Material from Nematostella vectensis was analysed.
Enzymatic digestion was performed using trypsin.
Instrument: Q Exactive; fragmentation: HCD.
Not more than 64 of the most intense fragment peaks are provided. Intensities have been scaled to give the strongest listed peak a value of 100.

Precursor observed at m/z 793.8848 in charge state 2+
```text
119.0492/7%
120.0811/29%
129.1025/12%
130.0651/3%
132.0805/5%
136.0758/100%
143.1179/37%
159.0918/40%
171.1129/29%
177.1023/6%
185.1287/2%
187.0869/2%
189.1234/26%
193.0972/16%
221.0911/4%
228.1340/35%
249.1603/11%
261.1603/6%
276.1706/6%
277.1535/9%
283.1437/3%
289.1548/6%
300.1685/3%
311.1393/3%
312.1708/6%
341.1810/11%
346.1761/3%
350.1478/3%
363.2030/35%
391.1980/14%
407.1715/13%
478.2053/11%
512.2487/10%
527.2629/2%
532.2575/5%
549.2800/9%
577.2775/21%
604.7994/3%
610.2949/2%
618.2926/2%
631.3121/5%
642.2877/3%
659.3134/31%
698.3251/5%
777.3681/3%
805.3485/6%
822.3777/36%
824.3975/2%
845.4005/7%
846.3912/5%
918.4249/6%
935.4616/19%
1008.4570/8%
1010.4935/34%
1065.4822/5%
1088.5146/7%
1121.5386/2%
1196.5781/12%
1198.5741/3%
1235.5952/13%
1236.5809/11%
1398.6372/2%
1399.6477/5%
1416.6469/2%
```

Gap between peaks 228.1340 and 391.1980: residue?
That is a gap of 163.0640, so it matches tyrosine (Y) (residue mass 163.0633).

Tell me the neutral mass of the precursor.
In daltons, 1585.755, from (m/z − 1.00728) × 2.

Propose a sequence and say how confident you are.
{"AVGYWPDKGNFYLG": 0.99}

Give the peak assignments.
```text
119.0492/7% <n/a>
120.0811/29% <immonium F>
129.1025/12% <n/a>
130.0651/3% <n/a>
132.0805/5% <n/a>
136.0758/100% <immonium Y>
143.1179/37% <a2>
159.0918/40% <immonium W>
171.1129/29% <b2>
177.1023/6% <n/a>
185.1287/2% <n/a>
187.0869/2% <n/a>
189.1234/26% <y2>
193.0972/16% <int. GY-CO>
221.0911/4% <int. GY>
228.1340/35% <b3>
249.1603/11% <int. YL-CO>
261.1603/6% <n/a>
276.1706/6% <n/a>
277.1535/9% <int. YL>
283.1437/3% <int. FY-CO>
289.1548/6% <n/a>
300.1685/3% <int. KGN>
311.1393/3% <int. FY>
312.1708/6% <n/a>
341.1810/11% <int. PDK>
346.1761/3% <n/a>
350.1478/3% <int. YW>
363.2030/35% <a4>
391.1980/14% <b4>
407.1715/13% <int. GYW>
478.2053/11% <n/a>
512.2487/10% <int. PDKGN>
527.2629/2% <int. WPDK>
532.2575/5% <n/a>
549.2800/9% <a5>
577.2775/21% <b5>
604.7994/3% <n/a>
610.2949/2% <n/a>
618.2926/2% <b11++>
631.3121/5% <n/a>
642.2877/3% <n/a>
659.3134/31% <int. PDKGNF>
698.3251/5% <n/a>
777.3681/3% <n/a>
805.3485/6% <n/a>
822.3777/36% <n/a>
824.3975/2% <n/a>
845.4005/7% <n/a>
846.3912/5% <n/a>
918.4249/6% <n/a>
935.4616/19% <n/a>
1008.4570/8% <n/a>
1010.4935/34% <y9>
1065.4822/5% <n/a>
1088.5146/7% <b10>
1121.5386/2% <n/a>
1196.5781/12% <y10>
1198.5741/3% <n/a>
1235.5952/13% <b11>
1236.5809/11% <n/a>
1398.6372/2% <b12>
1399.6477/5% <n/a>
1416.6469/2% <y12>
```

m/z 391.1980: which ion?
At m/z 391.1980: b4, corresponding to the first 4 residues (AVGY), charge 1+.

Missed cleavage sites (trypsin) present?
Yes; the enzyme missed 1, after K8.